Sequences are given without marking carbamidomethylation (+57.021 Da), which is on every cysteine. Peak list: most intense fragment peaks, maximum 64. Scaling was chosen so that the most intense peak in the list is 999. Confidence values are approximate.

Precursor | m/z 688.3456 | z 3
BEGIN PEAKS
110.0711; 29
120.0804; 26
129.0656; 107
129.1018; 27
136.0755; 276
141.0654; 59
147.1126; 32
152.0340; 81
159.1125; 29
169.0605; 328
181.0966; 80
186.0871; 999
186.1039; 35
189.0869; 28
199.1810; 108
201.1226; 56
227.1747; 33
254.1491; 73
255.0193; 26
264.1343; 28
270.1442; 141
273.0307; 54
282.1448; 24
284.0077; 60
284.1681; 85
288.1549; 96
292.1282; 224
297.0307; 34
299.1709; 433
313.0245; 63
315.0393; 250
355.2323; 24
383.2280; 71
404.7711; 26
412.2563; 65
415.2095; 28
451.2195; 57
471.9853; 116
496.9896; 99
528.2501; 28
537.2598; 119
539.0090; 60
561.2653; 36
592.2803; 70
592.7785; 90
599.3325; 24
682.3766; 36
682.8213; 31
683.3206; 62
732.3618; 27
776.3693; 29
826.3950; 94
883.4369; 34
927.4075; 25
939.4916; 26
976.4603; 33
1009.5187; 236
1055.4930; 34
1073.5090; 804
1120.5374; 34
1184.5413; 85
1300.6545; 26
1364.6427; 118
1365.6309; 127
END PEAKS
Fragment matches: 186.0871 [b2], 1073.5090 [y9], 299.1709 [b3], 169.0605 [b2-NH3], 136.0755 [immonium Y], 1009.5187 [y9-CH4SO], 292.1282 [int(YQ)], 270.1442 [int(TSV-H2O)], 537.2598 [y9²⁺], 1364.6427 [y11], 199.1810 [int(LL-CO)], 288.1549 [int(TSV)], 826.3950 [y14²⁺], 592.7785 [y10-NH3²⁺], 1184.5413 [y10-NH3], 284.1681 [y2], 592.2803 [y10-H2O²⁺], 412.2563 [b4], 451.2195 [int(TSVY)], 682.3766 [b7-NH3], 1055.4930 [y9-H2O], 976.4603 [y8], 227.1747 [int(LL)], 147.1126 [y1], 682.8213 [y11²⁺], 110.0711 [immonium H], 264.1343 [int(YQ-CO)], 528.2501 [y9-H2O²⁺], 189.0869 [int(TS)], 415.2095 [y3], 732.3618 [y12²⁺], 129.1018 [y1-H2O], 1300.6545 [b12-NH3], 939.4916 [y16²⁺], 599.3325 [y5], 282.1448 [b3-NH3], 355.2323 [int(QLL)]
What it could be:
1. GQLLTSVYQPTEM[+15.9949]ALMHK [99%]
Theoretical neutral mass: 2062.0227 Da
Matched intensity: 74%
Backbone bonds with an ion: 11 of 17
Taxon: Homo sapiens
Observed mass: 2062.015 Da
Residues the ladder does not order: G1-Q2, T5-S6, Y8-Q9, T11-M13, A14-L15

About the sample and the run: The sample analysed here came from Homo sapiens. Note that fragmentation was by HCD.